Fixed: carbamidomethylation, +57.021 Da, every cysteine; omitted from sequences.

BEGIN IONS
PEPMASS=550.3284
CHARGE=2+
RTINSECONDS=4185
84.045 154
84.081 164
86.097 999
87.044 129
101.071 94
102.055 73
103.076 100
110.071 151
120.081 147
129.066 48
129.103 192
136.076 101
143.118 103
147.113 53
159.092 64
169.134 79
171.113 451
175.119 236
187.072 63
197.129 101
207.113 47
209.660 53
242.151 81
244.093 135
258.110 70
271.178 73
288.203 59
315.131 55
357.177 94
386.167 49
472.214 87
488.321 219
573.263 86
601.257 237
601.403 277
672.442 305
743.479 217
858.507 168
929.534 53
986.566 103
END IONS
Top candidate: LGADAALTVLR [99%]
Elemental formula: C48H86N14O15; Calculated monoisotopic mass: 1098.6397 Da; Mass error: +2.3 ppm; Share of listed intensity explained: 64%; Bond coverage: 9 of 10; Protein: CCT-theta (BN1205_035610, A0A125YSE3); Residues: 522-532; Organism: Toxoplasma gondii; Order taken from the database: T8-V9
Matched peaks: {"y1+": 175.119, "y2+": 288.203, "y4+": 488.321, "y5+": 601.403, "y6+": 672.442, "y7+": 743.479, "y8+": 858.507, "y10+": 986.566, "b2+": 171.113, "b3+": 242.151, "b4+": 357.177, "y2-NH3+": 271.178, "a2+": 143.118, "int(GA-CO)": 101.071, "int(GA)": 129.066, "int(AD)": 187.072, "int(GAD)": 244.093, "int(ADA)": 258.110, "int(GADA)": 315.131, "imm L/I": 86.097}

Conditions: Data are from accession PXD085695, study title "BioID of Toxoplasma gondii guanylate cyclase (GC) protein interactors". Organism of origin: Toxoplasma gondii RH. Sample details: strain: RH; material: tachyzoites (purified from human foreskin fibroblasts); treatment: biotin 160 µM; time: 18 h; medium: D10 medium on human foreskin fibroblasts; extract: streptavidin pull-down of biotinylated proteins, on-bead trypsin digest. Peptides were generated by digestion with trypsin. Run on Q Exactive.